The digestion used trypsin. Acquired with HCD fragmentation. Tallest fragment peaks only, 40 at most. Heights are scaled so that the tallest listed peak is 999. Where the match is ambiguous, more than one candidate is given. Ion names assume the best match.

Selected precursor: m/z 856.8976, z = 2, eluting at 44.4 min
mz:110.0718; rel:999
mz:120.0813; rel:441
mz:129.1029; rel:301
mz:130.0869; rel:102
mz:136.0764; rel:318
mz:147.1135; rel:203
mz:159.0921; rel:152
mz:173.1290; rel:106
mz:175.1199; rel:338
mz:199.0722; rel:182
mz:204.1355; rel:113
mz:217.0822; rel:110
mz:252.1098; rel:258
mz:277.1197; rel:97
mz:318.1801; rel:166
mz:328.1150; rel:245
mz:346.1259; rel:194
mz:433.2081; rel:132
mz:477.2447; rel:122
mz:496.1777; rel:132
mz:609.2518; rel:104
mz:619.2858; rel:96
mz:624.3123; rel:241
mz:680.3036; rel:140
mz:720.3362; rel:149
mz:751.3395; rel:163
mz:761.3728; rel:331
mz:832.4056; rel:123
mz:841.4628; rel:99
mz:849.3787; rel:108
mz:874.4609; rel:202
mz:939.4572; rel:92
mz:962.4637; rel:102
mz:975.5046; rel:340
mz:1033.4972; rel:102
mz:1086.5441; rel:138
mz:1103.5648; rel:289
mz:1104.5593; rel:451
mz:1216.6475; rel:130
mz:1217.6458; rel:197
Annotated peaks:
110.0718 immonium H
129.1029 y1-H2O
130.0869 y1-NH3
147.1135 y1
159.0921 immonium W
204.1355 y2
252.1098 b2
318.1801 y3
433.2081 y4
496.1777 b4
619.2858 y5
680.3036 b6
720.3362 y6
751.3395 b7
849.3787 y7
962.4637 y8
1033.4972 y9
Interpretation: HNDELAALETWDNGK
Confidence: possible, 50%
Other contenders: HNDEIAALETWDNGK (possible, 50%)
These differ only by I and L, which have the same mass.
Precursor neutral mass: 1711.781 Da